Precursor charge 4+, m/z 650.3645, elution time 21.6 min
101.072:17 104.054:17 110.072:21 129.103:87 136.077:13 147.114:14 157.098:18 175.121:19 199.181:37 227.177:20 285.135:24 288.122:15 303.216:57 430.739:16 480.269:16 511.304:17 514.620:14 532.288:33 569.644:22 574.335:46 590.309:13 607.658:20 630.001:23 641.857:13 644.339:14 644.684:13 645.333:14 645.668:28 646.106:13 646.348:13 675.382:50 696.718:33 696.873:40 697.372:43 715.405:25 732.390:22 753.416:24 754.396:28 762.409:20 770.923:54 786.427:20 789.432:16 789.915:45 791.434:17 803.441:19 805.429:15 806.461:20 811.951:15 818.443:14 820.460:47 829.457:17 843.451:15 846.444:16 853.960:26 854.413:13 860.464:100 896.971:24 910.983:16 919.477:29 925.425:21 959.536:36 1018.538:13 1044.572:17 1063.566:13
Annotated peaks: y1+ +R 175.12, y2+ +K 303.22, y5+ +GVD 574.34, y6+ +T 675.38, y7+ +Q 803.44, y8+ +G 860.46, y8++ 430.74, y9+ +V 959.54, y9++ 480.27, y14++ 732.39, y20++ 1044.57, y20+++ 696.72, y22+++ +FH 791.43, b2+ +LL 227.18, b4+ +FH 511.30, b14++ 770.92, b15++ +V 820.46, y7-NH3+ 786.43, y8-NH3+ 843.45, y13-H2O++ 641.86, b14-NH3++ 762.41, b15-NH3++ 811.95, a2+ 199.18, p-NH3++++ 646.11, internal VG-CO 129.10, internal VG 157.10, internal FH 285.14, immonium Q 101.07, immonium H 110.07, immonium Y 136.08
ID: LLFHPQTGKLYGGQVVGQTGVDKR
Match confidence: very likely, 90%
Other contenders: -
Modified residues: none; Molecular formula: C117H188N34O33; Mass error: +8.1 ppm; Cleavages seen: 11 of 23; Protein match: Coenzyme A disulfide reductase (DEACI_2816, A0A8S0Y3U5); Residues: 381-404; Neutral mass: 2597.429 Da

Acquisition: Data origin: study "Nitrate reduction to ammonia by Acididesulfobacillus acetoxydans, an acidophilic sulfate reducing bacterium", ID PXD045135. Source organism: Acididesulfobacillus acetoxydans. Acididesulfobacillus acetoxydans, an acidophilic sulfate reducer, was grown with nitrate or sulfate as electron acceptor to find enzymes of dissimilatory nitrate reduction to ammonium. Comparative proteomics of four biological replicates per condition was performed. Sample details: strain: DSM 29876; material: cells; medium: anoxic basal medium with glycerol and yeast extract; time: mid-exponential phase; treatment: sulfate as electron acceptor (20 mM sulfate). The digestion used trypsin. Spectra from Orbitrap Exploris 480, fragmentation method HCD.